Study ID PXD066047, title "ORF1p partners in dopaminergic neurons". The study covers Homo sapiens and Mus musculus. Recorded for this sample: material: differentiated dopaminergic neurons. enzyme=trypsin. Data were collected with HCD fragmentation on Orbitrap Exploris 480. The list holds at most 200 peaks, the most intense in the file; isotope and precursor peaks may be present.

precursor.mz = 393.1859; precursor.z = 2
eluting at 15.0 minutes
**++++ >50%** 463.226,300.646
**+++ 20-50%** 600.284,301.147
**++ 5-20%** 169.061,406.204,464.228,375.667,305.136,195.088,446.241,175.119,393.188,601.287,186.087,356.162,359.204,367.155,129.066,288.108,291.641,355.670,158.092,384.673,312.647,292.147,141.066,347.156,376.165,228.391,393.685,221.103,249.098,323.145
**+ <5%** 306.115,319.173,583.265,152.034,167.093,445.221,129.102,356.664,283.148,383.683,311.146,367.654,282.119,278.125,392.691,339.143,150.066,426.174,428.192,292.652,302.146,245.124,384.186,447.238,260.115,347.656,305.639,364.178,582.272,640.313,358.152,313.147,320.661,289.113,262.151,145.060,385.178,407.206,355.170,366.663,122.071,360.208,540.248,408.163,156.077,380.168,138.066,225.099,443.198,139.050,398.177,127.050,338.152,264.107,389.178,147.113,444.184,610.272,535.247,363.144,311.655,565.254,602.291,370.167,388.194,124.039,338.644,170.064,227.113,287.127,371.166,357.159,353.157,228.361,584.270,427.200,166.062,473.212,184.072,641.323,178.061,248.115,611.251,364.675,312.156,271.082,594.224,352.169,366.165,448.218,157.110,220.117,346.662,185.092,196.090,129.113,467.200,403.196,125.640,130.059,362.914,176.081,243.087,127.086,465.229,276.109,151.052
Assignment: GQHGSGSR - 0.99
Monoisotopic mass: 784.3576 Da
From protein: Hornerin (HRNR, Q86YZ3)
Organism: Homo sapiens
Precursor neutral mass: 784.357 Da
Termini: one end was not made by the enzyme
Order not shown by the fragments: none
Interpreted peaks: 463.226 y5, 300.646 y6²⁺, 600.284 y6, 301.147 y6²⁺ 13C, 169.061 b2-NH3, 406.204 y4, 464.228 y5 13C, 305.136 b3-H2O, 195.088 internal HG, 175.119 y1, 393.188 parent²⁺, 601.287 y6 13C, 186.087 b2, 356.162 y7-NH3²⁺, 291.641 y6-H2O²⁺, 355.670 y7-H2O²⁺, 158.092 a2, 384.673 parent-NH3²⁺, 323.145 b3, 319.173 y3, 167.093 internal HG-CO, 356.664 y7-NH3²⁺ 13C, 282.119 internal HGS, 339.143 internal HGSG, 302.146 y3-NH3, 245.124 y2-NH3, 582.272 y6-H2O, 289.113 internal GSGS, 262.151 y2, 145.060 internal GS, 385.178 parent-NH3²⁺ 13C, 407.206 y4 13C, 380.168 b4, 225.099 b5-H2O²⁺, 127.050 internal GS-H2O, 264.107 internal HGS-H2O, 389.178 y4-NH3, 363.144 b4-NH3, 602.291 y6 13C2, 388.194 y4-H2O, 170.064 b2-NH3 13C, 611.251 b7, 364.675 y7²⁺, 594.224 b7-NH3, 157.110 y1-H2O, 196.090 internal HG 13C, 129.113 R immonium, 467.200 b5, 465.229 y5 13C2